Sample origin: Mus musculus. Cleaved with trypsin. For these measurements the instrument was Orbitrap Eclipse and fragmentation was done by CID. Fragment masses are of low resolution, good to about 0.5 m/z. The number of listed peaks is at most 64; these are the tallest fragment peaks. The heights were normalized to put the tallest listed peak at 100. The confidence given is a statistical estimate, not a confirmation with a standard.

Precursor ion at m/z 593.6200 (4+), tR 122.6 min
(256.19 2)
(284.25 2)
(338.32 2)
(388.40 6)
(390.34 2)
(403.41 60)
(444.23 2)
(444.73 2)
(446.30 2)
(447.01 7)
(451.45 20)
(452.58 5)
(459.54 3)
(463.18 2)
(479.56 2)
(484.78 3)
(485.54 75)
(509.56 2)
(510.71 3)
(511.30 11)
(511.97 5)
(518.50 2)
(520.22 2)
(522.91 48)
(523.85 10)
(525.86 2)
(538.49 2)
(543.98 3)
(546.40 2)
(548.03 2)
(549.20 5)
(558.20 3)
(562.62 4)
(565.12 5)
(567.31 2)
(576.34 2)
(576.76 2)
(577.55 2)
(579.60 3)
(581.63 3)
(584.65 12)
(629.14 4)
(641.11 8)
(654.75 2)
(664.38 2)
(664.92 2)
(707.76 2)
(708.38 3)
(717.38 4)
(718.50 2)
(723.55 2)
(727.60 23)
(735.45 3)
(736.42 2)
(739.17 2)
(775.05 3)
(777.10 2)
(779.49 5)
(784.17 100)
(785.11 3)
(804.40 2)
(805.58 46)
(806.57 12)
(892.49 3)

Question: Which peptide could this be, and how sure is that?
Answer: [+304.2071]-IFVDIEK[+304.2071]LPWAK[+304.2071]
Conf.: secure, 99%

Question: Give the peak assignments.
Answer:
- y4++, 403.41
- y1, 451.45
- y1 isotope, 452.58
- b6++, 511.30
- y3, 708.38
- b7++, 727.60
- b4, 779.49
- b8++, 784.17
- y4, 805.58
- y4 isotope, 806.57
- b5, 892.49

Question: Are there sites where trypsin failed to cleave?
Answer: Total missed: 1 (after K7).